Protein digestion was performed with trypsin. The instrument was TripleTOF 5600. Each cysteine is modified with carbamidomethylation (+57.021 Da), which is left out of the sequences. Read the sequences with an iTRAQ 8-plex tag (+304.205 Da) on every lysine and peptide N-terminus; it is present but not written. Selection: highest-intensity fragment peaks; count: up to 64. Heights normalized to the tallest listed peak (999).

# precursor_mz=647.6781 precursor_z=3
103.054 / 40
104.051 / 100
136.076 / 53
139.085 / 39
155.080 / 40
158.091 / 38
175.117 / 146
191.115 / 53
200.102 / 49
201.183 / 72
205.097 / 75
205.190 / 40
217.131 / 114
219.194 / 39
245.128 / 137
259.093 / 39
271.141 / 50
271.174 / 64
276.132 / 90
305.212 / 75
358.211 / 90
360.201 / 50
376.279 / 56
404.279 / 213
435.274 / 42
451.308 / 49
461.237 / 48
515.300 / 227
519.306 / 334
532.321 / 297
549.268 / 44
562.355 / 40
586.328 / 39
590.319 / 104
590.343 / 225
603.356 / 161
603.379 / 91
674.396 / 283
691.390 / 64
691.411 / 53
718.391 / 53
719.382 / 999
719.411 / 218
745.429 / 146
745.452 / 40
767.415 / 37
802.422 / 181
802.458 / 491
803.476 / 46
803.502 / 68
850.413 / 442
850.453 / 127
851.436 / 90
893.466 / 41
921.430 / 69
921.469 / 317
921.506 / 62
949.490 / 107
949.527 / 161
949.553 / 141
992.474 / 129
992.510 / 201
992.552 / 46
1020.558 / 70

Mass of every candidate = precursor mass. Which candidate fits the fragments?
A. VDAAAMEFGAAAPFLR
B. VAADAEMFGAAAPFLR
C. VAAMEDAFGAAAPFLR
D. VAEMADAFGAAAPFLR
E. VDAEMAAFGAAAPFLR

Final answer: E, VDAEMAAFGAAAPFLR. Matched b and y ion counts: 12 for A, 10 for B, 12 for C, 12 for D and 16 for E.

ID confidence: 99%
Annotated peaks: 719.382 b4, 802.458 y8, 850.413 b5, 519.306 b2, 921.469 b6, 532.321 y4, 674.396 y6, 515.300 y4-17, 590.343 b3, 404.279 b1, 992.510 b7, 603.356 y5, 949.527 y9, 175.117 y1, 745.429 y7, 245.128 internal PF, 217.131 internal PF-28, 104.051 Imm-M, 276.132 internal AFG, 358.211 internal PFL, 205.097 internal FG, 305.212 tag ion, 1020.558 y10, 691.390 a4, 271.174 y2-17, 376.279 a1, 271.141 internal GAAA, 200.102 internal GAA, 435.274 y3, 893.466 a6, 562.355 a3, 586.328 y5-17, 158.091 y1-17